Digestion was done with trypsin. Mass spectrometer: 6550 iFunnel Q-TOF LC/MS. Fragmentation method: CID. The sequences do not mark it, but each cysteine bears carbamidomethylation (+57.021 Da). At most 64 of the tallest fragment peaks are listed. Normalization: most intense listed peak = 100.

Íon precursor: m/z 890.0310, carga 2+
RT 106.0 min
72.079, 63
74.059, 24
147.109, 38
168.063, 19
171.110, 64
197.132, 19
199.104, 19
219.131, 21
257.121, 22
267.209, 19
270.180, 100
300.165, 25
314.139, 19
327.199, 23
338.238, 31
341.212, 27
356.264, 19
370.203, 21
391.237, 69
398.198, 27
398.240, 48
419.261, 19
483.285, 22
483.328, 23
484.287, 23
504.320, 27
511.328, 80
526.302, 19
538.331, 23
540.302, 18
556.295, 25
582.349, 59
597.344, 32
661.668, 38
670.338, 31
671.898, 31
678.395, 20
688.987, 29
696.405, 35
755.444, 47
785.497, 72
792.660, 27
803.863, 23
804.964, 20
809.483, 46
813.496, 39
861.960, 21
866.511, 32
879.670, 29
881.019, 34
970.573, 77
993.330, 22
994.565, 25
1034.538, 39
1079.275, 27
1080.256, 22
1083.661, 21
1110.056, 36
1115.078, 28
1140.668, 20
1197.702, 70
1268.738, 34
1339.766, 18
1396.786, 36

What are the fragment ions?
391.237,y3
504.320,y4
785.497,y7
970.573,y9
1083.661,y10
1140.668,y11
1197.702,y12
1268.738,y13
1339.766,y14
1396.786,y15
755.444,y16(2+)
804.964,y17(2+)
171.110,b2
270.180,b3
511.328,b6
696.405,b9
809.483,b10
866.511,b11
994.565,b12
678.395,b9-H2O
483.328,a6
881.019,precursor-H2O(2+)
72.079,V immonium

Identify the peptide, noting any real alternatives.
#1 VAVLGAAGGIGQPLALLMK: 0.99